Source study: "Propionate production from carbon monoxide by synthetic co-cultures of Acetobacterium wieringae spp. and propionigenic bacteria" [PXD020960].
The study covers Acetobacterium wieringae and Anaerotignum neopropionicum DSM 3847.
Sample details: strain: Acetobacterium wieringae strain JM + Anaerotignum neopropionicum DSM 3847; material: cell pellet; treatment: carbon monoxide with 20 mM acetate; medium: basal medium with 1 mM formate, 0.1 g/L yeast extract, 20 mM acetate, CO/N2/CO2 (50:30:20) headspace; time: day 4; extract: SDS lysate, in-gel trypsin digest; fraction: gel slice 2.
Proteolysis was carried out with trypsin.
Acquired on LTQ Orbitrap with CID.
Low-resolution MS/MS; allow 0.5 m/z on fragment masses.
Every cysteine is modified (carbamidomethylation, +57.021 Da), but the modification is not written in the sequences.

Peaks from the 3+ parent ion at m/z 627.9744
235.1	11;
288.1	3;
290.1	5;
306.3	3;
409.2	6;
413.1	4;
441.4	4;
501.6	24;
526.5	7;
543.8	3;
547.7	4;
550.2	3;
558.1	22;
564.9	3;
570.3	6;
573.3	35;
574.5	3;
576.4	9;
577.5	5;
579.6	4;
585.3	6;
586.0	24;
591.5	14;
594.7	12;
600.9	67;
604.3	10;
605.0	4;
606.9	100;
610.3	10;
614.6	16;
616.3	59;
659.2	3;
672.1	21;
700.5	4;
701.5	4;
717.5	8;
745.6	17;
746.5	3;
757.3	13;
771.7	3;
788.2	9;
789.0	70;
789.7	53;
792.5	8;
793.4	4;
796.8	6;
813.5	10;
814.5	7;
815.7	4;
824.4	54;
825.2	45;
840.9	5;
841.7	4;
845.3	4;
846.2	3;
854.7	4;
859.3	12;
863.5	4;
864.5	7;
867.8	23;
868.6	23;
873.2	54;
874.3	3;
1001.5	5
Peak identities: 789.0 -> y14++ | 824.4 -> y15++ | 501.6 -> y9++ | 867.8 -> y16++ | 558.1 -> y10++ | 672.1 -> y12++ | 745.6 -> y13++ | 614.6 -> y11++ | 235.1 -> b2 | 604.3 -> y5 | 717.5 -> y6 | 290.1 -> y2 | 1001.5 -> y9 | 306.3 -> b3 | 288.1 -> b3-H2O
Match: M[+15.9949]SASM[+15.9949]DLIGQVLGKEDR, almost certain, 99%
Modified residues: oxidation on M1 and oxidation on M5
Precursor error: +2.2 ppm
Bond coverage: 11 of 16
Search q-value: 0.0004
Measured neutral mass: 1880.901 Da
Residues the ladder does not order: G9-V11, G13-E15, D16-R17